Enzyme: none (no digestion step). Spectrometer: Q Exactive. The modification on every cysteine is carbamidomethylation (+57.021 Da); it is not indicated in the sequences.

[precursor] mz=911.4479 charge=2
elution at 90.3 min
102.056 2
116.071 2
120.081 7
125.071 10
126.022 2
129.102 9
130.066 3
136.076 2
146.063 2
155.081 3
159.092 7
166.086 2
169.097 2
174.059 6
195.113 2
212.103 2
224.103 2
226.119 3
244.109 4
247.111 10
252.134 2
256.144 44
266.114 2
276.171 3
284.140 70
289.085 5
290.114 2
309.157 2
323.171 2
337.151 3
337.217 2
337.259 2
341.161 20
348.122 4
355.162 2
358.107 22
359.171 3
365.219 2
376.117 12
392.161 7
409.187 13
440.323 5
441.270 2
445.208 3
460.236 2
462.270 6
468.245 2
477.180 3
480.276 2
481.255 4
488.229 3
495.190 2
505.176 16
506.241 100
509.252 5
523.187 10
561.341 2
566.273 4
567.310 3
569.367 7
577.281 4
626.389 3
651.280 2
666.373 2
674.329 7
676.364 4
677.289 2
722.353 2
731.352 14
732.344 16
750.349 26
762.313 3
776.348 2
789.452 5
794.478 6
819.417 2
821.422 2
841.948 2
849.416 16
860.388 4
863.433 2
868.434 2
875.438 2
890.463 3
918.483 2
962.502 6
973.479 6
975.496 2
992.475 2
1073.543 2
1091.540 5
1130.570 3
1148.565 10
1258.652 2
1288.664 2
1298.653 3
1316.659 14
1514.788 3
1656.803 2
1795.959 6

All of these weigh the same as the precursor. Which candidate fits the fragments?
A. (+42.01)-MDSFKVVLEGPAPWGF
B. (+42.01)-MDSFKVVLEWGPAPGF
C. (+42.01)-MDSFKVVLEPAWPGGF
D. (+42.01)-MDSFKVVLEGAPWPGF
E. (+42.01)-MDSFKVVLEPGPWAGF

A
In terms of matched b and y ions, the counts are 20 for A, 14 for B, 14 for C, 18 for D and 15 for E.

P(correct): 0.99
Interpreted peaks: imm E (102.056); imm F (120.081); a1 (146.063); internal-GP (155.081); imm W (159.092); y1 (166.086); internal-PA (169.097); b1 (174.059); internal-GPA (226.119); internal-WG (244.109); internal-PW-CO (256.144); internal-FK (276.171); internal-PW (284.140); b2 (289.085); internal-GPAP (323.171); internal-PWG (341.161); a3 (348.122); internal-EGPA (355.162); b3-H2O (358.107); b3 (376.117); y3 (409.187); internal-KVVL (440.323); internal-VVLE (441.270); internal-SFKV (462.270); y4-H2O (488.229); a4 (495.190); b4-H2O (505.176); y4 (506.241); internal-PAPWG (509.252); b4 (523.187); b10-NH3^2 (566.273); y5 (577.281); b5 (651.280); y6 (674.329); a6 (722.353); y7 (731.352); b6-H2O (732.344); b6 (750.349); a7 (821.422); b7 (849.416); y8 (860.388); b8 (962.502); y9 (973.479); b9-H2O (1073.543); b9 (1091.540); b10 (1148.565); a12 (1288.664); b12-H2O (1298.653); b12 (1316.659); b15 (1656.803)